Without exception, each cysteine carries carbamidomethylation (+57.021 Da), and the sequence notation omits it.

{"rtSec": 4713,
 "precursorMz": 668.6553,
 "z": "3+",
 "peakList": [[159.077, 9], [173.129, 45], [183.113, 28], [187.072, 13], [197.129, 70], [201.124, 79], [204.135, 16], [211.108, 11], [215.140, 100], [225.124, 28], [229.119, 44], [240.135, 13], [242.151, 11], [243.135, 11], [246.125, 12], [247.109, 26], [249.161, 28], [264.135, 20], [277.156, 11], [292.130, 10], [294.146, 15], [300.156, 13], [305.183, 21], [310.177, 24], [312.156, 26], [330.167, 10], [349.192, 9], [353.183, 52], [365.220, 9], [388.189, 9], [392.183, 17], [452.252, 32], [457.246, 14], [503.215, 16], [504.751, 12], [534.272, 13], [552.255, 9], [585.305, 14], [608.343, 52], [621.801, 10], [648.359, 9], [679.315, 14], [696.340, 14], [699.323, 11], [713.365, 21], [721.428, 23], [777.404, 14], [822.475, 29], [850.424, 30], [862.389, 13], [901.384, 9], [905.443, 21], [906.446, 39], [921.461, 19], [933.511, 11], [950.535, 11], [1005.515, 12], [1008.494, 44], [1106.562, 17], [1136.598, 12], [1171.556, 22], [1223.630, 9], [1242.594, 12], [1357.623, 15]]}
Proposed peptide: EIQYLDAYSAHQQFYK
Est. probability: 99%
Modified residues: none; Calculated monoisotopic mass: 2002.9425 Da; Matched intensity: 35%; Measured neutral mass: 2002.944 Da; Residues whose order the peaks leave open: E1-I2, Q3-L5, Y15-K16
Peak annotations: 310.177: y2, 457.246: y3, 585.305: y4, 713.365: y5, 850.424: y6, 921.461: y7, 1008.494: y8, 504.751: y8^2, 1171.556: y9, 1242.594: y10, 621.801: y10^2, 1357.623: y11, 679.315: y11^2, 243.135: b2, 696.340: y5-17, 225.124: b2-18, 353.183: b3-18, 215.140: a2, 300.156: LDA internal, 392.183: YLD internal

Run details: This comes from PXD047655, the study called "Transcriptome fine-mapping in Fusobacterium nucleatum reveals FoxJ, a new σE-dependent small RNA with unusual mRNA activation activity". In terms of species, the sample is from Fusobacterium nucleatum subsp. nucleatum ATCC 23726. The sample: strain: ATCC 23726; material: cells; genome: NZ_CP028109.1. For digestion, trypsin was used. Instrument and fragmentation method: Orbitrap Fusion, HCD.